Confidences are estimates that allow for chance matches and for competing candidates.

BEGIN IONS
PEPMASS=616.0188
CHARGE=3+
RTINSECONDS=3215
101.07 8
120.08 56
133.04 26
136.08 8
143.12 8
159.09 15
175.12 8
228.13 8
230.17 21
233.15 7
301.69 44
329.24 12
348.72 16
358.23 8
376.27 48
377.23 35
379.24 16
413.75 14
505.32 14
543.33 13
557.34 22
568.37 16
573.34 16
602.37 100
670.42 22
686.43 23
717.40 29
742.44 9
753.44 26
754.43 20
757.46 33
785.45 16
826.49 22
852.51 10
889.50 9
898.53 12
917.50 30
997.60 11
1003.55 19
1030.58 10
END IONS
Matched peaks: y(3) (602.37) | y(1) (376.27) | y(3)++ (301.69) | b(5) (757.46) | b(6) (917.50) | y(4) (717.40) | imm. C(cam) (133.04) | b(4) (686.43) | intact tag (230.17) | b(3) (573.34) | y(2) (505.32) | b(7) (1030.58) | a(6) (889.50)
Best match: [+229.1629]-ITELAC[+57.0215]LVDPEK[+229.1629]
Estimated confidence: secure, 99%
Modifications: a TMT 6/10/11-plex tag on the N-terminus, carbamidomethylation on C6 and a TMT 6/10/11-plex tag on K12
Monoisotopic mass: 1845.0323 Da
Precursor error: +1.2 ppm
Matched intensity: 48%
Precursor neutral mass: 1845.035 Da
Order taken from the database: I1-E3

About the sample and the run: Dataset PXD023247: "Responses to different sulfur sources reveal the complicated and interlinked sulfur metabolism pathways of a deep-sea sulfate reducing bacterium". Origin (species): Oceanidesulfovibrio marinus. Sample details: run type: fraction series; strain: CS1; material: cells. Cleavage enzyme: trypsin. The fragmentation method was HCD, and the measurements were made on Q Exactive Plus.